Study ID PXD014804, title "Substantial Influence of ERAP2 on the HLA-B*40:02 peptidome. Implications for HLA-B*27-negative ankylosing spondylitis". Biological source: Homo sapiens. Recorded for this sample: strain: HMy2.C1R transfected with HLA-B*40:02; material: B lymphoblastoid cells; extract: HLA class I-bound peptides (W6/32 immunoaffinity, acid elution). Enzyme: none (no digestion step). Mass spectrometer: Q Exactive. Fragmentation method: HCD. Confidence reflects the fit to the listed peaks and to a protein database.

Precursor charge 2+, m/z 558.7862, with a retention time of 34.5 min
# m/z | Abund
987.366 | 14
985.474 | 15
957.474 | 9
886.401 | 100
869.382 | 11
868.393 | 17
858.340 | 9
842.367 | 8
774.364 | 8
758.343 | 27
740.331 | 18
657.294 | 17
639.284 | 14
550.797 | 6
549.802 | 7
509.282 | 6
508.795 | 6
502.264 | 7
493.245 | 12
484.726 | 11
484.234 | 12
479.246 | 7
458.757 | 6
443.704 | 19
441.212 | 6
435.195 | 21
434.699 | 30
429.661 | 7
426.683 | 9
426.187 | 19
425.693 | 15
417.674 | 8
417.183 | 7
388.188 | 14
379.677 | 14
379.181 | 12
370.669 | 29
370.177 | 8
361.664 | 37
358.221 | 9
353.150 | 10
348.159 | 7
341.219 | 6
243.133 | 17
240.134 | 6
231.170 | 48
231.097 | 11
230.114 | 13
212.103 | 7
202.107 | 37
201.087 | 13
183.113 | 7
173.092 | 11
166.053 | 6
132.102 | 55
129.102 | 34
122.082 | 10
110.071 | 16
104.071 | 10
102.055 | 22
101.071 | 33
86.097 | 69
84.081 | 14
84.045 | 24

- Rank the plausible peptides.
  EERNQTQVL
Assignment confidence: high, 99%
Alternatives: none found

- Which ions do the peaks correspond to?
  886.401	b7
86.097	imm(L/I)
132.102	y1
231.170	y2
101.071	imm(Q)
434.699	b7-H2O²⁺
370.669	b6-H2O²⁺
758.343	b6
84.045	imm(E-H2O)
102.055	a1
435.195	b7-NH3²⁺
443.704	b7²⁺
740.331	b6-H2O
868.393	b7-H2O
657.294	b5
985.474	b8
379.677	b6²⁺
639.284	b5-H2O
230.114	int(QT)
484.234	b8-H2O²⁺
484.726	b8-NH3²⁺
231.097	a2
869.382	b7-NH3
957.474	a8
212.103	int(QT-H2O)
341.219	y3-H2O

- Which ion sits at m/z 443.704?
  That peak, m/z 443.704, is b7²⁺: the first 7 residues (EERNQTQ), charge 2+.

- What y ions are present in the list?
  y1 and y2.